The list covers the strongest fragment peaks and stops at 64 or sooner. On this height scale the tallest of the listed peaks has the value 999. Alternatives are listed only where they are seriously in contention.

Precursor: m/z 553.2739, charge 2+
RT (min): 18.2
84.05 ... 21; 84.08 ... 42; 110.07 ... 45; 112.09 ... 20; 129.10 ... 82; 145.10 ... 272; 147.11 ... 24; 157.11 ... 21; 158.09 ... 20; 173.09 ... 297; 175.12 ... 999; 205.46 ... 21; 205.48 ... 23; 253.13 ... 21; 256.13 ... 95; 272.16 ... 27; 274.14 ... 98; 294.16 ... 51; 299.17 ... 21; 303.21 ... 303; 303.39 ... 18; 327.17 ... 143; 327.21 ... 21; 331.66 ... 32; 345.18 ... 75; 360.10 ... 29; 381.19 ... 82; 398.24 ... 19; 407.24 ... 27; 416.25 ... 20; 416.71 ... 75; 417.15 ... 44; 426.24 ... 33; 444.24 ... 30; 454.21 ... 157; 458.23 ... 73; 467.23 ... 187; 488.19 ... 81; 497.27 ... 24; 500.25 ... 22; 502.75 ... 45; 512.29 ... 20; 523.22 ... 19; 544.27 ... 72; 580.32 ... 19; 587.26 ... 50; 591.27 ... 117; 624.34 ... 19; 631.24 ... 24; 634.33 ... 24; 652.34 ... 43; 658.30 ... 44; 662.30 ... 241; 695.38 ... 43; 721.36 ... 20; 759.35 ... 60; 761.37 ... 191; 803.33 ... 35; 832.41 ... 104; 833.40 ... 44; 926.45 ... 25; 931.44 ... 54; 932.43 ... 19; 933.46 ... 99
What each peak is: y1+ at 175.12; y2+ at 303.21; y3+ at 454.21; y4+ at 591.27; y5+ at 662.30; y5++ at 331.66; y6+ at 761.37; y6++ at 381.19; y7+ at 832.41; y7++ at 416.71; y8+ at 933.46; y8++ at 467.23; y9++ at 502.75; b2+ at 173.09; b3+ at 274.14; b4+ at 345.18; b5+ at 444.24; b7+ at 652.34; b8+ at 803.33; b9+ at 931.44; y1-H2O+ at 157.11; y1-NH3+ at 158.09; y8-H2O++ at 458.23; b3-H2O+ at 256.13; b4-H2O+ at 327.17; b5-H2O+ at 426.24; b6-H2O+ at 497.27; b7-H2O+ at 634.33; a2+ at 145.10; a5+ at 416.25; a7+ at 624.34; prec-H2O++ at 544.27; int. TAV at 272.16; int. AHC(triox) at 360.10; int. HC(triox)K at 417.15; int. AHC(triox)K at 488.19; imm K-NH3 at 84.08; imm H at 110.07; imm R-NH3 at 112.09
Candidates:
#1 TATAVAHC(triox)KR, 90%
Mods: trioxidation on C8
Calculated monoisotopic mass: 1104.5346 Da
Precursor error: -1.2 ppm
From protein: Small ribosomal subunit protein uS9 (RPS16, P62249)
Neutral mass: 1104.533 Da
Order taken from the database: none

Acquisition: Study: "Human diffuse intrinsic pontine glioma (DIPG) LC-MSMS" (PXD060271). This one is from Homo sapiens. Digestion enzyme: trypsin. The peptide ions were fragmented by HCD; the mass spectrometer was Q Exactive HF.